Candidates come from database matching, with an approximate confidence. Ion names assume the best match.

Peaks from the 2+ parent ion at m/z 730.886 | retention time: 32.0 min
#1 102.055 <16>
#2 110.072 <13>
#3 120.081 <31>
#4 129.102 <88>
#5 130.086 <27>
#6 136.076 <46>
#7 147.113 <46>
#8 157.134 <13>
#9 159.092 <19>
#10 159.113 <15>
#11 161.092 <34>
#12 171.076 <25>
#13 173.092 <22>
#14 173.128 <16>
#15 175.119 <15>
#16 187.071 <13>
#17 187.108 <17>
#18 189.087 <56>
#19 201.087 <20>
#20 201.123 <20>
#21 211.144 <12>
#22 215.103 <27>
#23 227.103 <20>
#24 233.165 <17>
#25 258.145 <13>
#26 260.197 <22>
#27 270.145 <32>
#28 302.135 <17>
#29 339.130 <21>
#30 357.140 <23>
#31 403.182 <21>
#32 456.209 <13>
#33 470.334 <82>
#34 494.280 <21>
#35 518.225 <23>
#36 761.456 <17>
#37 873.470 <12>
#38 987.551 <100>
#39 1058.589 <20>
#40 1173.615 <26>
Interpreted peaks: y1 (147.113); y2 (260.197); y4 (470.334); y6 (761.456); y8 (987.551); y8++ (494.280); y9 (1058.589); y10 (1173.615); b2 (189.087); b4 (403.182); y1-H2O (129.102); y1-NH3 (130.086); y7-NH3 (873.470); b2-H2O (171.076); b3-H2O (270.145); b5-H2O (456.209); a2 (161.092); internal SV-CO (159.113); internal DA (187.071); internal SV (187.108); internal PI (211.144); internal VD (215.103); internal PE (227.103); internal SVD (302.135); internal PEYQ (518.225); E immonium (102.055); Y immonium (136.076)
Interpretation: TSVDAPEYQPILK
Confidence in the match: secure, 99%
Mods: none
Molecular formula: C66H105N15O22
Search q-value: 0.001
Species: Acetivibrio thermocellus
Neutral mass: 1459.757 Da
Peptide ends: one end was not made by the enzyme

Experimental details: Sample conditions: organism: SEM1b microbial consortium (Ruminiclostridium thermocellum, Coprothermobacter proteolyticus, Methanothermobacter thermautotrophicus and others); material: cells from culture; medium: spruce cellulose medium; time: 23 h. Enzyme used for proteolysis: trypsin. Data were collected with HCD fragmentation on Q Exactive.